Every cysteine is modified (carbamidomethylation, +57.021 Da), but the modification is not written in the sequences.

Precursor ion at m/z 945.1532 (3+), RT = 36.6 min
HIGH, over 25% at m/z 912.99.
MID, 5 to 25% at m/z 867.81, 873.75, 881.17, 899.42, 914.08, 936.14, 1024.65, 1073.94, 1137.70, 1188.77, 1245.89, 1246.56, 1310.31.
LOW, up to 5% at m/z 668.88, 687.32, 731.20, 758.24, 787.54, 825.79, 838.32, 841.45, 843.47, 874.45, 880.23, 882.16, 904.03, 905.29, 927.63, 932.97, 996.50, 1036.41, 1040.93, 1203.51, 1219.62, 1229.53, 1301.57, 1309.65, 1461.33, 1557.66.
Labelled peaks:
y16²⁺ 838.32
y20²⁺ 1024.65
y21²⁺ 1073.94
y23²⁺ 1188.77
y25²⁺ 1310.31
y25³⁺ 873.75
b6 687.32
b8 843.47
b15 1557.66
y25-H2O³⁺ 867.81
Peptide: TIQDTQVGDTVTLANNPASEALAGYRK (very likely)
Mods: none
Chemical formula: C120H197N35O44
Bonds covered: 7 of 26
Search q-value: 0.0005
Source protein: Elongation factor 4 (lepA, A0A2T5ILN8)

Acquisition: The sample was sourced from Trichococcus patagoniensis. Experimental condition: strain: DSM 18806T; material: cells; treatment: growth at 30 °C; extract: French press lysate, in-gel tryptic digest; fraction: gel slice a. Digestion enzyme: trypsin. Precursors were fragmented using CID; instrument: LTQ Orbitrap. MS2 resolution: low (0.5 m/z tolerance).